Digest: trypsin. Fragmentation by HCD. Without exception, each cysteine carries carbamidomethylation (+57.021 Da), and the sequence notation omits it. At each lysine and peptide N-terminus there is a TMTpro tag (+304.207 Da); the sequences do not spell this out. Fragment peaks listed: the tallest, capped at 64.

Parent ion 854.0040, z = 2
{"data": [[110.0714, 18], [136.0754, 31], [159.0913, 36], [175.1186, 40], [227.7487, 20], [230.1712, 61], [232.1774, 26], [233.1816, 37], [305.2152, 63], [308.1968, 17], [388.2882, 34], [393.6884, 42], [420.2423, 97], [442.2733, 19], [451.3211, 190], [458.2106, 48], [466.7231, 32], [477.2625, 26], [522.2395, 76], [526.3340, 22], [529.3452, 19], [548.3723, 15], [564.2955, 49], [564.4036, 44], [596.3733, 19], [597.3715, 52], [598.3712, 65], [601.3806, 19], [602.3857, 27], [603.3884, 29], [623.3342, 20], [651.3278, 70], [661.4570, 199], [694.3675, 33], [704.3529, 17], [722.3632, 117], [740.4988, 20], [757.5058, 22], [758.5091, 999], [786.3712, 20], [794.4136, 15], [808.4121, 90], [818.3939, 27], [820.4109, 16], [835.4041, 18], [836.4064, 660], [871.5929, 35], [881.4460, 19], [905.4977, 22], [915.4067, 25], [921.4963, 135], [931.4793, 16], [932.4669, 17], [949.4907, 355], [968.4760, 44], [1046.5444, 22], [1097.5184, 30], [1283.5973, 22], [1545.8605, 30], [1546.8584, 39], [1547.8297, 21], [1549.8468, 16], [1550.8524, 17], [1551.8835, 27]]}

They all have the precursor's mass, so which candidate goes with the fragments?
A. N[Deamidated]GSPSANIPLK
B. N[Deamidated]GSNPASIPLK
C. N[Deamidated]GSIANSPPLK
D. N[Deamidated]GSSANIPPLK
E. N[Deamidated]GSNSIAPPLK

D, peptide N[Deamidated]GSSANIPPLK.

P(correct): 0.99
Peak identities: 758.5091 y(4), 836.4064 b(6), 949.4907 b(7), 661.4570 y(3), 451.3211 y(1), 921.4963 a(7), 722.3632 b(5), 420.2423 b(1), 808.4121 a(6), 651.3278 b(4), 305.2152 cleaved tag, 564.2955 b(3), 564.4036 y(2), 871.5929 y(5), 694.3675 a(5), 818.3939 b(6)-H2O, 477.2625 b(2), 1046.5444 b(8), 740.4988 y(4)-H2O, 623.3342 a(4), 308.1968 internal IPP, 704.3529 b(5)-H2O, 932.4669 b(7)-NH3, 931.4793 b(7)-H2O